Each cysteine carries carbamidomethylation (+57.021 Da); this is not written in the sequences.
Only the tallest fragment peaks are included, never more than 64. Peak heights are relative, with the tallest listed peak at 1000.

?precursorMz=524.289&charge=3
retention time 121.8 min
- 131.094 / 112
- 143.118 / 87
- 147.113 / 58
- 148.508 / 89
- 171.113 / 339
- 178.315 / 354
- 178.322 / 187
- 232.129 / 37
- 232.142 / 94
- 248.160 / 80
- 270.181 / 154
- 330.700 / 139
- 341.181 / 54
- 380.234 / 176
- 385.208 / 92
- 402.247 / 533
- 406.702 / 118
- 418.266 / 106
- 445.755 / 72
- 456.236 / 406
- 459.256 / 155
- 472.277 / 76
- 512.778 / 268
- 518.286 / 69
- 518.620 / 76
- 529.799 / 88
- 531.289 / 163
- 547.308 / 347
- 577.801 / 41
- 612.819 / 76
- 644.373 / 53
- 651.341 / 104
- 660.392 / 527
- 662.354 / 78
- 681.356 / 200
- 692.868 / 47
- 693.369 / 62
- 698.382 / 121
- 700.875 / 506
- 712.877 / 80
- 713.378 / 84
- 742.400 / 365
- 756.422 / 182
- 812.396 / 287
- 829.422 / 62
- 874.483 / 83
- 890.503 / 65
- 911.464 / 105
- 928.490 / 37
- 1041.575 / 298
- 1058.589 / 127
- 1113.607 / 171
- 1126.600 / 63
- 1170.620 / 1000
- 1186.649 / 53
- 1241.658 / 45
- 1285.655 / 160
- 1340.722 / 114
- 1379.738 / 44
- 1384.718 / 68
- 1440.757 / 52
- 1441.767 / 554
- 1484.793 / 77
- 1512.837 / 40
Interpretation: AVVDGAPAMVLEAVTK 99%
Mods: none | Molecular formula: C69H119N17O22S | Theoretical neutral mass: 1569.8436 Da | Matched intensity: 78% | Backbone bonds with an ion: 14 of 15 | Neutral mass: 1569.845 Da
Assignments:
1170.620 c12
1441.767 c15
402.247 z4
660.392 y6
700.875 y14^2
742.400 z15^2
547.308 y5
171.113 b2
1041.575 c11
812.396 b9
681.356 b8
380.234 y7^2
1113.607 z11
531.289 z5
1285.655 z13
459.256 c5
270.181 b3
330.700 y6^2
1058.589 y10
698.382 c8
1340.722 c14
131.094 z1
418.266 y4
911.464 b10
651.341 y13^2
232.142 z2
385.208 b4
529.799 y10^2
143.118 a2
874.483 z8
248.160 y2
1484.793 z15+H
518.620 precursor-H2O^3 iso1
445.755 y8^2
518.286 precursor-H2O^3
1384.718 z14
890.503 y8
693.369 z14^2 iso1
829.422 c9
147.113 y1
1186.649 y12
644.373 z6
1440.757 c15-H
692.868 z14^2
1241.658 c13
928.490 c10

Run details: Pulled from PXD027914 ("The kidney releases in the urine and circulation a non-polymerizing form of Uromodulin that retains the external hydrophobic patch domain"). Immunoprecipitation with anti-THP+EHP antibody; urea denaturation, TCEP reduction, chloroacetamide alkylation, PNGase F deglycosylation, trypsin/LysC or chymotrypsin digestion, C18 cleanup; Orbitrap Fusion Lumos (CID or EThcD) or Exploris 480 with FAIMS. Conditions of this sample: organism: Homo sapiens; method: Orbitrap Fusion Lumos, trypsin digest, EThcD. Enzyme: trypsin. Precursor fragmentation: EThcD.